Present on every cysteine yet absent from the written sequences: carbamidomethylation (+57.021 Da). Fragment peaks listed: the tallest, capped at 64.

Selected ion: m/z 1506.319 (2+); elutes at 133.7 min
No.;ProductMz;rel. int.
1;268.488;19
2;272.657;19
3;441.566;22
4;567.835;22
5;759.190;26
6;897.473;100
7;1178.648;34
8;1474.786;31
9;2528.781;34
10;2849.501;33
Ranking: {"IINLGPVMLISEEQPAQPALPIQPEGTR": "60%"}
Precursor neutral mass: 3010.623 Da
What each peak is:
m/z 897.47: y8
m/z 1178.65: y11
m/z 1474.79: y14

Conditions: The sample originates from Mus musculus. Sample details: strain: EMT6; tumor type: breast cancer; extract: membrane-enriched fraction. Enzyme: trypsin. Acquisition details: instrument Q Exactive, fragmentation HCD.